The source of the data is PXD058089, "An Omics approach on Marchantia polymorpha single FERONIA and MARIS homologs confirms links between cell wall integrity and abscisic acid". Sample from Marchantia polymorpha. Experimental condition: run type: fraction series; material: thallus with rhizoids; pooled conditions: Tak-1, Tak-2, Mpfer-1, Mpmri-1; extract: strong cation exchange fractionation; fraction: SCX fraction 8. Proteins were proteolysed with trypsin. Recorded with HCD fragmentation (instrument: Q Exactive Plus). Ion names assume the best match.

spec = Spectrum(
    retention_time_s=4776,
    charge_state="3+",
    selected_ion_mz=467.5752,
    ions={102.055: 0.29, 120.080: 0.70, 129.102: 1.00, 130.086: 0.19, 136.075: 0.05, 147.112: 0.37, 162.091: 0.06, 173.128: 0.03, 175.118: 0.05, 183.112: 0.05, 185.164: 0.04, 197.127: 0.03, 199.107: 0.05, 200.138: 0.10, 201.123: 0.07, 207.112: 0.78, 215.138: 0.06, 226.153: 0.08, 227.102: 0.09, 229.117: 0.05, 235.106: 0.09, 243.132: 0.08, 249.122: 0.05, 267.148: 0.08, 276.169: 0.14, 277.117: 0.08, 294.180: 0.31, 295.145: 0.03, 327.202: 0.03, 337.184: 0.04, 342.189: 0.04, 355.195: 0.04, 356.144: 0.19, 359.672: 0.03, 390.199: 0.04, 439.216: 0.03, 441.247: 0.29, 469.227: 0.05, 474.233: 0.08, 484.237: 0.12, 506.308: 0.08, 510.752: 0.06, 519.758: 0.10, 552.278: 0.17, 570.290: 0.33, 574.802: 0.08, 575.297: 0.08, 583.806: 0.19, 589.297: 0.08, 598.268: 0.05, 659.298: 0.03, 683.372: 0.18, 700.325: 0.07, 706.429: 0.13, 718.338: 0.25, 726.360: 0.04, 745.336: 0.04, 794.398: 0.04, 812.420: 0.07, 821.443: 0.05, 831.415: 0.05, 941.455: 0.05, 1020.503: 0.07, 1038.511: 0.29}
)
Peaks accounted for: 147.112 [y1 +K]; 294.180 [y2 +F]; 441.247 [y3 +F]; 570.290 [y4 +E]; 683.372 [y5 +L]; 342.189 [y5++]; 812.420 [y6 +E]; 941.455 [y7 +E]; 1038.511 [y8 +P]; 519.758 [y8++]; 583.806 [y9++ +K]; 235.106 [b2 +SF]; 589.297 [b5 +KPE]; 718.338 [b6 +E]; 359.672 [b6++]; 831.415 [b7 +L]; 129.102 [y1-H2O]; 130.086 [y1-NH3]; 276.169 [y2-H2O]; 552.278 [y4-H2O]; 794.398 [y6-H2O]; 1020.503 [y8-H2O]; 510.752 [y8-H2O++]; 574.802 [y9-H2O++]; 575.297 [y9-NH3++]; 700.325 [b6-H2O]; 207.112 [a2]; 199.107 [internal PE-CO]; 215.138 [internal EL-CO]; 226.153 [internal KP]; 227.102 [internal PE]; 243.132 [internal EL]; 249.122 [internal EF-CO]; 267.148 [internal FF-CO]; 277.117 [internal EF]; 295.145 [internal FF]; 337.184 [internal KPE-H2O]; 355.195 [internal KPE]; 356.144 [internal PEE]; 390.199 [internal LEF]; 469.227 [internal PEEL]; 484.237 [internal KPEE]; 598.268 [internal PEELE]; 745.336 [internal PEELEF]; 102.055 [imm(E)]; 120.080 [imm(F)]
Suggested sequence: SFKPEELEFFK
Probability: 99%
Not ruled out: none
Modified residues: none
Calculated mass: 1399.7024 Da
Mass error: +1.0 ppm
Matched intensity: 88%
Bonds covered: 9 of 10
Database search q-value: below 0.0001
Protein match: Peptidase S49 domain-containing protein (AXG93_458s1030, A0A176VXB6)
Location: 695-705
Protein's organism: Marchantia polymorpha
Measured neutral mass: 1399.704 Da